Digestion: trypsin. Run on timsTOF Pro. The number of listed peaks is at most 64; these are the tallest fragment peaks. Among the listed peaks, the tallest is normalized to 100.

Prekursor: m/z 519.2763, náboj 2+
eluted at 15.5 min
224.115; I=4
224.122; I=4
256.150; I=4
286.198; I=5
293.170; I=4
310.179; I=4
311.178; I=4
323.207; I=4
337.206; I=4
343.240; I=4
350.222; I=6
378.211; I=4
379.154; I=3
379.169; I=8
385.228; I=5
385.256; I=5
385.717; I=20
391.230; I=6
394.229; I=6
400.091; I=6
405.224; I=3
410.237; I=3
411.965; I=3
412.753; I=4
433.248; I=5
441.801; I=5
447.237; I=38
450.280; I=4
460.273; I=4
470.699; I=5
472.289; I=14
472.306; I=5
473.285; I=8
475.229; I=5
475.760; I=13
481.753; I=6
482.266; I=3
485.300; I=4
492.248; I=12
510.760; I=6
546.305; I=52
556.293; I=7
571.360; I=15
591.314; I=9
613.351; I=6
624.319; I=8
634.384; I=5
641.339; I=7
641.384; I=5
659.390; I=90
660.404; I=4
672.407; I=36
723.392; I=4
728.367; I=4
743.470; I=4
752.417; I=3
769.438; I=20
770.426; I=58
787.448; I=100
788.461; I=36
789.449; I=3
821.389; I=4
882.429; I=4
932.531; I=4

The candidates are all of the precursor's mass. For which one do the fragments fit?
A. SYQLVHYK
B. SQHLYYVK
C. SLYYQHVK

The answer is A. b and y ions matched to peaks: 10 for A, 1 for B and 2 for C.

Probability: 0.99
Fragment assignments: 310.179: y2, 350.222: internal LVH, 385.717: y6-NH3^2+, 394.229: y6^2+, 447.237: y3, 475.760: y7^2+, 492.248: b4, 510.760: parent-NH3^2+, 546.305: y4, 591.314: b5, 659.390: y5, 728.367: b6, 770.426: y6-NH3, 787.448: y6